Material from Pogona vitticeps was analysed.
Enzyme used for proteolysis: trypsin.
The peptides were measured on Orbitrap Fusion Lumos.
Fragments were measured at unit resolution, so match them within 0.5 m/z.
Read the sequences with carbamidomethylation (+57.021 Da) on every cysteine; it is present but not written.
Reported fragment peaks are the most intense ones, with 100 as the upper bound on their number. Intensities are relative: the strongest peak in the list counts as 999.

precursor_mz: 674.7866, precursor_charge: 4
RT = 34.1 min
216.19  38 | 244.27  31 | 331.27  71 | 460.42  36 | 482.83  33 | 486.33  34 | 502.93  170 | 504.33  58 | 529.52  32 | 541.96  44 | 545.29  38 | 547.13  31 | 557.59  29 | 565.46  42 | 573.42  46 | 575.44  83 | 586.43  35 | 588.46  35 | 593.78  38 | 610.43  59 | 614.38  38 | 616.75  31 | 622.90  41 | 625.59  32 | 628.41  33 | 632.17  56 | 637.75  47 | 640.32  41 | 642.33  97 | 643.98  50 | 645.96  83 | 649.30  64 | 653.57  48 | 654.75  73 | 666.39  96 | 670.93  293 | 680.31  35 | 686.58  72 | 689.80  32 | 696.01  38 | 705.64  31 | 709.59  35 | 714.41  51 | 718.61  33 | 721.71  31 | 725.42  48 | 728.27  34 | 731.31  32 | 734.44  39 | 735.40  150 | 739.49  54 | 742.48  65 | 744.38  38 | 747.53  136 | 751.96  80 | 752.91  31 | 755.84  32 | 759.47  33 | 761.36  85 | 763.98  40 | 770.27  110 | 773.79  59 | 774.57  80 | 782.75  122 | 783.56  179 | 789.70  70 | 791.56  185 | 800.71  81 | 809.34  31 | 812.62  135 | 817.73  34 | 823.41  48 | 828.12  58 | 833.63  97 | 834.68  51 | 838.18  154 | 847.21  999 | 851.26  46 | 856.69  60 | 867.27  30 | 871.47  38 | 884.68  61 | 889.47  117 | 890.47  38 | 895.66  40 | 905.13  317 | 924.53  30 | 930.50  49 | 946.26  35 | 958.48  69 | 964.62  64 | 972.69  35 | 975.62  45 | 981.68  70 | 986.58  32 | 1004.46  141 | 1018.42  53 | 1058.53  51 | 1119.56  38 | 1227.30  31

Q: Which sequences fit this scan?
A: KMEDCAPADSRESSQPCATDSEKP
How sure: 99%
Runners-up: none

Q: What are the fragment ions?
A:
847.21 → b15++
502.93 → y9++
838.18 → b15-H2O++
735.40 → b6
1004.46 → y9
747.53 → y7
782.75 → b14++
889.47 → y8-H2O
770.27 → y21+++
575.44 → y5
504.33 → b4
1018.42 → b9
460.42 → y4
244.27 → y2